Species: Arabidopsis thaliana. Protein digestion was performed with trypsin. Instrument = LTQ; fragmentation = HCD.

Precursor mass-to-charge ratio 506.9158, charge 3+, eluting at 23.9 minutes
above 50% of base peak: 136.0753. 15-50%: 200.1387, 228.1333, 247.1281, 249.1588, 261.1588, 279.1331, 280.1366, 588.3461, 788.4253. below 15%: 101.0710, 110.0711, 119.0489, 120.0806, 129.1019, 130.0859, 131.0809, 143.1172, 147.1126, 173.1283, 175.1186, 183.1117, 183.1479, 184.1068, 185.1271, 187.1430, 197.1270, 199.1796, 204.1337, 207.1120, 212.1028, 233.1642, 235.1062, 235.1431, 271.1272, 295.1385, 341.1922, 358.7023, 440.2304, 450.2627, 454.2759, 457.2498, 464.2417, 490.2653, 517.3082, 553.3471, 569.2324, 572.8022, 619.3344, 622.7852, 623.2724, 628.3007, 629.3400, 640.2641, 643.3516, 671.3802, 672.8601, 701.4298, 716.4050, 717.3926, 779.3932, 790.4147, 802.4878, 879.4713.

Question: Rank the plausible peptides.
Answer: NPDNQAYYVLGHK - 99%

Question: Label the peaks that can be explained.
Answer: 147.11 y_1 +K; 341.19 y_3 +GH; 454.28 y_4 +L; 553.35 y_5 +V; 716.41 y_6 +Y; 358.70 y_6 2+; 879.47 y_7 +Y; 212.10 b_2 +NP; 569.23 b_5 +DNQ; 640.26 b_6 +A; 129.10 y_1-H2O; 130.09 y_1-NH3; 184.11 a_2; 101.07 imm. Q; 110.07 imm. H; 136.08 imm. Y